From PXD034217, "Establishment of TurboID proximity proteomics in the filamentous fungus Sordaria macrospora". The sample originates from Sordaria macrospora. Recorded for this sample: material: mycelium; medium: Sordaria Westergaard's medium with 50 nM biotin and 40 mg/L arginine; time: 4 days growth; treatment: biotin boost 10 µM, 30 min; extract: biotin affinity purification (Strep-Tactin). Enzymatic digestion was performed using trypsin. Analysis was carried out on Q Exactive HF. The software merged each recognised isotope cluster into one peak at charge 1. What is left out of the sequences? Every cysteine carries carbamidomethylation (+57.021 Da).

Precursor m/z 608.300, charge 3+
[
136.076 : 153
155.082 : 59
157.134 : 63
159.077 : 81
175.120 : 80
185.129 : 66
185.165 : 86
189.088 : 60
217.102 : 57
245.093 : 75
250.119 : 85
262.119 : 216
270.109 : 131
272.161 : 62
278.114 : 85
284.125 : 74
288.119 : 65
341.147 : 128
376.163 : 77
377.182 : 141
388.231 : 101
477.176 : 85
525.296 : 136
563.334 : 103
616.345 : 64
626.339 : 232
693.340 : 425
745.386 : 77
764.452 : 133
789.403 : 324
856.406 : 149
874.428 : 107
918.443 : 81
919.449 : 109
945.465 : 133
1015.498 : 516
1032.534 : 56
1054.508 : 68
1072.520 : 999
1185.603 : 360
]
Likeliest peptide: FNNYVIGPEYTHAAAR
Estimated confidence: 99%
Modified residues: none
Elemental formula: C83H119N23O24
Cleavages seen: 11 of 15
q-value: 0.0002
Protein: arginyltransferase (SMACR_12593, A0A8S8ZGI7)
Species: Sordaria macrospora
Observed mass: 1821.878 Da
Assigned peaks: 136.076 = immonium Y; 155.082 = int(GP); 175.120 = y1; 245.093 = b2-17; 250.119 = int(NY-28); 262.119 = b2; 278.114 = int(NY); 284.125 = int(GPE); 376.163 = b3; 377.182 = int(NYV); 388.231 = y4; 525.296 = y5; 626.339 = y6; 789.403 = y7; 918.443 = y8; 1015.498 = y9; 1054.508 = y10-18; 1072.520 = y10; 1185.603 = y11